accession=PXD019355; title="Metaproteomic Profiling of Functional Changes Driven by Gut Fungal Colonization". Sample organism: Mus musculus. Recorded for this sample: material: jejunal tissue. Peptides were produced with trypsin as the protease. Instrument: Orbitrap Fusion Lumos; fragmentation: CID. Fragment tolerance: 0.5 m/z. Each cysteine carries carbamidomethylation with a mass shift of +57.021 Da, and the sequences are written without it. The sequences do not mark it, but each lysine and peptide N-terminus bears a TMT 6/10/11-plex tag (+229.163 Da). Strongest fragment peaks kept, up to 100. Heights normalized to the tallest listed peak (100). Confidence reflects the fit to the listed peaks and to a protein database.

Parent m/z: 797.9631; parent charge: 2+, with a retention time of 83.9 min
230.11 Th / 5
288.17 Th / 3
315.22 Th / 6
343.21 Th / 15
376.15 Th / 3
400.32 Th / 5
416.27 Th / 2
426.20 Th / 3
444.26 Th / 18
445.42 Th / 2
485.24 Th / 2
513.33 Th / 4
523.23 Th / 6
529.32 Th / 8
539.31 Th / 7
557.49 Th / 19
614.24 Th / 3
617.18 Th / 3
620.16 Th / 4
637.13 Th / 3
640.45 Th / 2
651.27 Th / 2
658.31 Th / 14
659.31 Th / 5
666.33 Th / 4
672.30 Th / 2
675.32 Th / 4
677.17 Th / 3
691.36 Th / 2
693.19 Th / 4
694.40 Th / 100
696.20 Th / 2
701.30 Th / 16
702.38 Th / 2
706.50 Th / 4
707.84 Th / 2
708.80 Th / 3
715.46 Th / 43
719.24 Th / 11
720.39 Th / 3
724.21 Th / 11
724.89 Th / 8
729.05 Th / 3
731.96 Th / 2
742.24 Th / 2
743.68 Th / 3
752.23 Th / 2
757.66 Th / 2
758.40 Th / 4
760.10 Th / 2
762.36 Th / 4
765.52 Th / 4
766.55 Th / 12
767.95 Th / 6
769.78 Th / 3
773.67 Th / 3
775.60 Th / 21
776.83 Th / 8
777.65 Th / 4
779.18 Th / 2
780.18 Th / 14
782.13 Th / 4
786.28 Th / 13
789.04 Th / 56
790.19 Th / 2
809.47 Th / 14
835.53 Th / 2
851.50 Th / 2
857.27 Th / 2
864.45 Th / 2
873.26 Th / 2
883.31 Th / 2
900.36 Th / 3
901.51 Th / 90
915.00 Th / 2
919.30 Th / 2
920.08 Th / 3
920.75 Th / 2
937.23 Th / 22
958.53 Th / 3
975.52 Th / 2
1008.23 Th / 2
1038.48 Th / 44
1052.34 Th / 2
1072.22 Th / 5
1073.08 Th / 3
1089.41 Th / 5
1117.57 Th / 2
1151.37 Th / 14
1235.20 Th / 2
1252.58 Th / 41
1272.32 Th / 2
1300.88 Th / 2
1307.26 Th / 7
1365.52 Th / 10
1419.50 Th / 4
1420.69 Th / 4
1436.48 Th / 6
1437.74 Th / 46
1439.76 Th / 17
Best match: LTITQDGNKF
Est. probability: 99%
Modifications: only the fixed ones
Molecular formula: C66[13C]8H121N15[15N]2O21
Theoretical neutral mass: 1593.9132 Da
Error: -1.0 ppm
Share of listed intensity explained: 60%
Cleavages seen: 9 of 9
Taxon: Mus musculus
Observed mass: 1593.912 Da
Cleavage: one end was not made by the enzyme
Order taken from the database: none
Identified fragments:
315.22,a1
343.21,b1
416.27,a2
426.20,b2-H2O
444.26,b2
445.42,b2 isotope
523.23,y2
529.32,a3
539.31,b3-H2O
557.49,b3
658.31,b4
659.31,b4 isotope
694.40,y4
715.46,b9++
758.40,a5
786.28,b5
789.04,precursor-H2O++
809.47,y5
901.51,b6
937.23,y6
958.53,b7
1038.48,y7
1151.37,y8
1252.58,y9